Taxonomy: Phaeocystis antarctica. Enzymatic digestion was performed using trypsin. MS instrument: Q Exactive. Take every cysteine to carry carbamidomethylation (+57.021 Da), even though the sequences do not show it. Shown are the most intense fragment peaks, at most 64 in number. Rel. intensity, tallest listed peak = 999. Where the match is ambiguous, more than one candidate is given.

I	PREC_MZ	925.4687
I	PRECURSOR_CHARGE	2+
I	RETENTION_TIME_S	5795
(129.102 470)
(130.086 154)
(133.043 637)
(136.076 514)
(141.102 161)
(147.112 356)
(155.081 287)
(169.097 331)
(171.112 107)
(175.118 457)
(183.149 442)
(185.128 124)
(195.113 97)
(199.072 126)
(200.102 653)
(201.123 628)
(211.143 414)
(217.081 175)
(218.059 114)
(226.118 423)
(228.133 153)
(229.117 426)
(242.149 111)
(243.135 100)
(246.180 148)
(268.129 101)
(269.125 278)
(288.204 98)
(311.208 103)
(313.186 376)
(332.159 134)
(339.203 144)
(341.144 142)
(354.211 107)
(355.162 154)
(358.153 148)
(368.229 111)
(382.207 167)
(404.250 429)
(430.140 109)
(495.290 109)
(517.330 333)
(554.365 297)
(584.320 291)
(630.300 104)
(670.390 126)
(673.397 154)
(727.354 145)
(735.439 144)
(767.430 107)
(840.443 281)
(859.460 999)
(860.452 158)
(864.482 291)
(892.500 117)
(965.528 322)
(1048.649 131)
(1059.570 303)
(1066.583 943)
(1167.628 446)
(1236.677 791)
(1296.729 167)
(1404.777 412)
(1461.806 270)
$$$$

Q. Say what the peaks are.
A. 129.102 y1-H2O, 130.086 y1-NH3, 133.043 immonium C(cam), 147.112 y1, 201.123 a2, 226.118 int. GPA, 229.117 b2, 242.149 int. AGL, 246.180 y2, 339.203 int. PAGL, 404.250 y4, 517.330 y5, 735.439 y7, 864.482 y8, 965.528 y9, 1066.583 y10, 1236.677 y12, 1404.777 y14, 1461.806 y15

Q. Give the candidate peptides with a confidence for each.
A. {"DLCGPAGLTTEAFISAVK": "99%"}

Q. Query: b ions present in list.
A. b2.

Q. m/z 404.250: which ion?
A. m/z 404.250 is labelled y4, which refers to the last 4 residues (SAVK), charge 1+.

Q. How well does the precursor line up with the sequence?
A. The mass error is -3.4 ppm, as the calculated m/z is 925.4719.

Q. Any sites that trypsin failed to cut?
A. There are none.